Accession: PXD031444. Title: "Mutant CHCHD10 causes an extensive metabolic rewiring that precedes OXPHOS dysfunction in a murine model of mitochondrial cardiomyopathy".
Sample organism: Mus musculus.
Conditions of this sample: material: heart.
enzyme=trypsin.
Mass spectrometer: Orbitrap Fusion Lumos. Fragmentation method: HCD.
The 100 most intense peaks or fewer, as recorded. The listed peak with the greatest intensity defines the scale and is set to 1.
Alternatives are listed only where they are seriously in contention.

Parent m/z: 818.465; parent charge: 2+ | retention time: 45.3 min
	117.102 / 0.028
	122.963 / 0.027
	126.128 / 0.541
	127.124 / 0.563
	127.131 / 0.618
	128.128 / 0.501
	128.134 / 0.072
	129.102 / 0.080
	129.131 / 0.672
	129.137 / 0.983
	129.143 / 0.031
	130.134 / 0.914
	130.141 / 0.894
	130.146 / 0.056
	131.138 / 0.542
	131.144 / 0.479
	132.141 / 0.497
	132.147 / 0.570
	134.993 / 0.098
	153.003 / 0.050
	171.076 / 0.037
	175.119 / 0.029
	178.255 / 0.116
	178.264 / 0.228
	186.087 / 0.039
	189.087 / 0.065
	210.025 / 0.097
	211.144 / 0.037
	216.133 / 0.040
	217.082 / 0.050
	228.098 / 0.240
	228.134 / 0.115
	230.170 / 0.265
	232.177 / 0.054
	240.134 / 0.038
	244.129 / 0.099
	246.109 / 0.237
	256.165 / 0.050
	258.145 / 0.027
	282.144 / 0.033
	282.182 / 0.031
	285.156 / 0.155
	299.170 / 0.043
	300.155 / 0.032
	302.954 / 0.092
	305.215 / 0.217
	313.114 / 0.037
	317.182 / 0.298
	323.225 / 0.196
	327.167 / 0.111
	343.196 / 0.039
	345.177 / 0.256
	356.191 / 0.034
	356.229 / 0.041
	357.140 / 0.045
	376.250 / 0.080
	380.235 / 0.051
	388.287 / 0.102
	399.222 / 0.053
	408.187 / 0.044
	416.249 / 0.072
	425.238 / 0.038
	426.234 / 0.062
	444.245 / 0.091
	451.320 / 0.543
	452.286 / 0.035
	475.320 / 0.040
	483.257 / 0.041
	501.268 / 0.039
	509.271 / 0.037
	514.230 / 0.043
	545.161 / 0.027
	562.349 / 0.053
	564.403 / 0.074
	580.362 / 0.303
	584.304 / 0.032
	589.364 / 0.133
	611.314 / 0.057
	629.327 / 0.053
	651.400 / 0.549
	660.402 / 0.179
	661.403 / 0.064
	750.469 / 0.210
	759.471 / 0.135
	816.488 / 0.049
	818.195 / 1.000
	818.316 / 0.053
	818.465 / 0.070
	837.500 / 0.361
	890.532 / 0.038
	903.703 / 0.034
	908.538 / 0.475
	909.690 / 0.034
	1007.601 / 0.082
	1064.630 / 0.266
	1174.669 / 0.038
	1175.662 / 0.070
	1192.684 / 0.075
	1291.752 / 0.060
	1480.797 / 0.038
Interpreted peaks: reporter at 126.128, reporter at 127.124, reporter at 127.131, reporter at 128.128, reporter at 128.134, reporter at 129.131, reporter at 129.137, reporter at 129.143, reporter at 130.134, reporter at 130.141, reporter at 130.146, reporter at 131.138, reporter at 131.144, reporter at 132.141, reporter at 132.147, b2-H2O at 171.076, int(QG) at 186.087, b2 at 189.087, b3-H2O at 228.098, int(VQ) at 228.134, int(VAS-H2O) at 240.134, int(SGV) at 244.129, b3 at 246.109, int(GVV) at 256.165, int(VAS) at 258.145, int(VAE-H2O) at 282.144, int(VQG) at 285.156, int(VAE) at 300.155, cleaved tag at 305.215, a4 at 317.182, b4-H2O at 327.167, int(SGVV) at 343.196, b4 at 345.177, int(QGVA) at 356.191, a5 at 416.249, b5-H2O at 426.234, b5 at 444.245, y1 at 451.320, y2-H2O at 562.349, y2 at 580.362, b7-H2O at 611.314, b7 at 629.327, y3 at 651.400, y4 at 750.469, precursor++ at 818.465, y5 at 837.500, y6-H2O at 890.532, y6 at 908.538, y7 at 1007.601, y8 at 1064.630, y9-H2O at 1174.669, y9-NH3 at 1175.662, y9 at 1192.684, y10 at 1291.752
Proposed sequence: TSGVVQGVASVAEK[TMTpro]
Probability correct: 99%
Calculated monoisotopic mass: 1634.9164 Da | Matched intensity: 77% | Cleavages seen: 12 of 13 | Organism: Mus musculus | Measured neutral mass: 1634.915 Da | Order not fixed by the main ion series: T1-S2